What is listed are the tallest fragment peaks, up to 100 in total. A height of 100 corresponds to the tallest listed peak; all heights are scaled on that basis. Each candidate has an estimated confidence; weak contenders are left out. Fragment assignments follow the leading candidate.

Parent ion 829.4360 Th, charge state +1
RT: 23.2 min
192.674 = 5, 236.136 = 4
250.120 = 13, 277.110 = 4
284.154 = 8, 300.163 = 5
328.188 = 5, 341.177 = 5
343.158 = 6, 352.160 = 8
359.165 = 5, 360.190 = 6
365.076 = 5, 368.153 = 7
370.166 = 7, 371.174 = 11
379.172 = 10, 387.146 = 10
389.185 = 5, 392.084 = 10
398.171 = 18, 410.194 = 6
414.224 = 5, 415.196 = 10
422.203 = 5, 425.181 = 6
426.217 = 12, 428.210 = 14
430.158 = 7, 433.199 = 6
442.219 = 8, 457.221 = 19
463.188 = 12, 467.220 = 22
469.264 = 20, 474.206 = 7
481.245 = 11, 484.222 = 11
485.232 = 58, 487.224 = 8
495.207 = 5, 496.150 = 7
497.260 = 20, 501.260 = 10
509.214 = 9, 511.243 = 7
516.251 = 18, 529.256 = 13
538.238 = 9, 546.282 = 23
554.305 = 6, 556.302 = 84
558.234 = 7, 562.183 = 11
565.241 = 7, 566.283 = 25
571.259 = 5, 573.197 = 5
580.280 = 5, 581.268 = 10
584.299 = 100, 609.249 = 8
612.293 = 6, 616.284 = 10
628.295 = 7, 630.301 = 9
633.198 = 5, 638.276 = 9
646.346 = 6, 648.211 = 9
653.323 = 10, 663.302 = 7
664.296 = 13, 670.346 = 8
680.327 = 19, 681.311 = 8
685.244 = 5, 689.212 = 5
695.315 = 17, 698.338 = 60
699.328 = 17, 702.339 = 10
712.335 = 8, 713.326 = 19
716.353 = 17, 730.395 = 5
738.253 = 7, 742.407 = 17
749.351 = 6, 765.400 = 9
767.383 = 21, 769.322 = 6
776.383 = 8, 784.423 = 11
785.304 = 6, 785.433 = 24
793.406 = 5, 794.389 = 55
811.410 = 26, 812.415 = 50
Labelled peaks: b3 284.15, internal-PVSG 341.18, b5-H2O 410.19, b5 428.21, y5-NH3 442.22, b6-H2O 467.22, b6 485.23, internal-PVSGGV 497.26, y6-NH3 529.26, y6 546.28, a7 556.30, b7-H2O 566.28, b7 584.30, a8 670.35, b8-H2O 680.33, b8-NH3 681.31, b8 698.34, y8 742.41, prec-NH3 812.42
Candidate: SPVSGGVNL
Estimated probability: 99%
Also possible: none
Mods: none
Calculated monoisotopic mass: 828.4341 Da
Precursor mass error: -6.5 ppm
Matched intensity: 41%
Cleavages seen: 6 of 8
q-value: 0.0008
Protein: Telomerase RNA component interacting RNase (TRIR, Q9BQ61)
Protein's organism: Homo sapiens
Observed mass: 828.429 Da
Residues the ladder does not order: P2-V3, S4-G5

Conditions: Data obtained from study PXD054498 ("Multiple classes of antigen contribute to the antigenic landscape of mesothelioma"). Species of origin: Homo sapiens. The sample: material: pleural effusion cells; clinical group: epithelioid malignant pleural mesothelioma; extract: HLA class I peptides (W6/32 immunoprecipitation). Peptides analyzed as is, no protease digest. Data acquired on Bruker Daltonics timsTOF series.